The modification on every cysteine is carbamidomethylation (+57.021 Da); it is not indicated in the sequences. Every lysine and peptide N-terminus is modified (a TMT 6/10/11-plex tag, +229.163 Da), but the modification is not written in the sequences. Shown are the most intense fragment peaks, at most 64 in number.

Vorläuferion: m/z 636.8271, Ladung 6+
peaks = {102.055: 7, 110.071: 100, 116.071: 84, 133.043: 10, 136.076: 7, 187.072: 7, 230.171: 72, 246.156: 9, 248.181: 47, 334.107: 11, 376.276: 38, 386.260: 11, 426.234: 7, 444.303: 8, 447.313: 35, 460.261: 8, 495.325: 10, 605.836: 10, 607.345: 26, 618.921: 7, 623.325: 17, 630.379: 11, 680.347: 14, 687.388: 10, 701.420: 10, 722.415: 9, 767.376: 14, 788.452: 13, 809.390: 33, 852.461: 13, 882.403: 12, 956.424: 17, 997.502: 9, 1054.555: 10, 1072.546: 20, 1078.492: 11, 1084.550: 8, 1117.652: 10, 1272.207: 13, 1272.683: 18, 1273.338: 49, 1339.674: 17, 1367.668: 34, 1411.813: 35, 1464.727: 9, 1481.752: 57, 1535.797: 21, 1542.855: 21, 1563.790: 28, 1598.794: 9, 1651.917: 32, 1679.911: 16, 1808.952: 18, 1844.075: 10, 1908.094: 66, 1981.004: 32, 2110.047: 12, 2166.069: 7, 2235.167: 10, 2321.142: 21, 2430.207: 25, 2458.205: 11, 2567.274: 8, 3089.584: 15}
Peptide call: LTWASHEKMHEGDEGPGHHHKPGLGEGTP (0.99)
Formula: C159[13C]12H258N45[15N]3O49S
Precursor mass error: -0.4 ppm
Species: Homo sapiens
Fragment ions: 116.071 [y1], 444.303 [b2], 630.379 [b3], 701.420 [b4], 788.452 [b5], 1054.555 [b7], 1411.813 [b8], 1542.855 [b9], 1679.911 [b10], 1808.952 [b11], 1981.004 [b13], 2110.047 [b14], 2321.142 [b17], 2458.205 [b18], 3089.584 [b21], 1535.797 [y13-NH3], 1651.917 [a10], 2430.207 [a18], 102.055 [Imm-E], 110.071 [Imm-H], 230.171 [tag ion]

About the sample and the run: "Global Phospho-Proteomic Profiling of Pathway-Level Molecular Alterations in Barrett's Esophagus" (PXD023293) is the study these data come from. Sample origin: Homo sapiens. Sample details: material: esophageal biopsy; multiplexed: Barrett's esophagus, paired adjacent normal and non-Barrett's control biopsies. Digestion of the proteins employed trypsin. The peptides were measured on Q Exactive HF-X. Note that fragments of known charge are reported as if singly charged.